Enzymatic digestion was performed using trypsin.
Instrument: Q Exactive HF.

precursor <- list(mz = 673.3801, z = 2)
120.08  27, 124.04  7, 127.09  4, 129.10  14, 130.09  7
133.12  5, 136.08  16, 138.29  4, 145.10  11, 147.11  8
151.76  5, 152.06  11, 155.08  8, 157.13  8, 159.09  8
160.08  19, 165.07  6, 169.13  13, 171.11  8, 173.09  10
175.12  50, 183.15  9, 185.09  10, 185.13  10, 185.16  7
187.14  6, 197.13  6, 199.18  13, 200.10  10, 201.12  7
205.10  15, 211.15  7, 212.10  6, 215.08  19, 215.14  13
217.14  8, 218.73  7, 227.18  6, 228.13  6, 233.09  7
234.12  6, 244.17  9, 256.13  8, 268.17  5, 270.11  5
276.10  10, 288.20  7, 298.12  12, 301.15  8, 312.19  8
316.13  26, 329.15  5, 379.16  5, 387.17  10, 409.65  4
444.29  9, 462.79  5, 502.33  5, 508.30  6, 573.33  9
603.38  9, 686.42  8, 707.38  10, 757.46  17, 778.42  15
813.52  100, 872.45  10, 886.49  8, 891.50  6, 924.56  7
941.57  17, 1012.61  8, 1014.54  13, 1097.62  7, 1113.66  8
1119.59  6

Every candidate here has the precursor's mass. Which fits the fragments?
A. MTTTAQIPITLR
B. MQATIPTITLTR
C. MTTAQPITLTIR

Answer: C
Match counts for b and y ions: 6 for A, 2 for B and 9 for C.

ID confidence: very high
Peak identities: 175.12 is y1, 205.10 is a2, 215.08 is b2-H2O, 233.09 is b2, 288.20 is y2, 312.19 is int PIT, 316.13 is b3-H2O, 387.17 is b4-H2O, 502.33 is y4, 603.38 is y5, 813.52 is y7, 941.57 is y8, 1012.61 is y9, 1113.66 is y10
Probable co-eluting peptide: LLNNLAAQGYIR [z=2] - 707.38 is y6, 778.42 is y7, 891.50 is y8, 1119.59 is y10